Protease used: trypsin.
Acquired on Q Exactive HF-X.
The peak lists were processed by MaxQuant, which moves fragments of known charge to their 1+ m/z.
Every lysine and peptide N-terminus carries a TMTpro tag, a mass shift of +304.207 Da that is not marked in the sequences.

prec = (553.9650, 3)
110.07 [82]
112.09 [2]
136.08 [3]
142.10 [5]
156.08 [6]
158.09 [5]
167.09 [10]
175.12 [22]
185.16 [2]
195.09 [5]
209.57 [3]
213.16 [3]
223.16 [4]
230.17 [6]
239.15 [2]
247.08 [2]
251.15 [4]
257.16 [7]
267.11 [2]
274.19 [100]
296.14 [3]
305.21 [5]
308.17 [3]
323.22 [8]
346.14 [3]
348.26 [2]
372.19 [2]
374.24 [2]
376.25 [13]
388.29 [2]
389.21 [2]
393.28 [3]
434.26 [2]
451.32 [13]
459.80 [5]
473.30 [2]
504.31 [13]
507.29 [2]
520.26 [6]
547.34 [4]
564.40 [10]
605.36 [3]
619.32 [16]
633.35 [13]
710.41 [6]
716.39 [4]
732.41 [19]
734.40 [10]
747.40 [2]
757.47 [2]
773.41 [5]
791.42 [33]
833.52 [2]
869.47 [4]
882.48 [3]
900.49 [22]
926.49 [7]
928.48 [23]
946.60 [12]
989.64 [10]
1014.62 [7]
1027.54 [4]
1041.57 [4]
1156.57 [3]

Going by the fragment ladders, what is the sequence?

Converting the precursor at m/z 553.9650 (3+) to neutral mass gives 1658.873 Da.

y ions in order from the C-terminus, measured from water plus a proton (19.018):
y1 175.12: +156.10 = R
y2 274.19: +99.07 = V
y3 389.21: +115.02 = D
y4 520.26: +131.05 = M
y5 619.32: +99.06 = V
y6 732.41: +113.09 = L/I
y7 869.47: +137.06 = H
y8 926.49: +57.02 = G
y9 1027.54: +101.05 = T
y10 1156.57: +129.03 = E
From the end of the y ladder to the whole peptide (MH+): 503.31 = a gap (could be A + Q, after taking off the terminal +304.21, in either order)

The b ladder begins at 1.007 (a proton) and is read from the N-terminus:
b1 376.25: +375.24 = A with the terminal +304.21
b2 504.31: +128.06 = Q
b3 633.35: +129.04 = E
b4 734.40: +101.05 = T
b5 791.42: +57.02 = G
b6 928.48: +137.06 = H
b7 1041.57: +113.09 = L/I

AQETGHLVMDVR is the matched peptide, and its calculated mass is 1658.873 Da. The mass differences alone cannot distinguish L from I.

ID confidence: 0.99
Explained peaks: 175.12 y1+ +R, 274.19 y2+ +V, 389.21 y3+ +D, 520.26 y4+ +M, 619.32 y5+ +V, 732.41 y6+ +L, 869.47 y7+ +H, 926.49 y8+ +G, 1027.54 y9+ +T, 1156.57 y10+ +E, 376.25 b1+ +A, 504.31 b2+ +Q, 633.35 b3+ +E, 734.40 b4+ +T, 791.42 b5+ +G, 928.48 b6+ +H, 1041.57 b7+ +L, 158.09 y1-NH3+, 257.16 y2-NH3+, 372.19 y3-NH3+, 716.39 b4-H2O+, 773.41 b5-H2O+, 348.26 a1+, 605.36 a3+, 900.49 a6+, 167.09 int. GH-CO, 185.16 int. LV-CO, 195.09 int. GH, 213.16 int. LV, 223.16 int. HL-CO, 247.08 int. MD, 251.15 int. HL, 296.14 int. TGH, 308.17 int. GHL, 346.14 int. VMD, 110.07 imm H, 112.09 imm R-NH3, 305.21 cleaved tag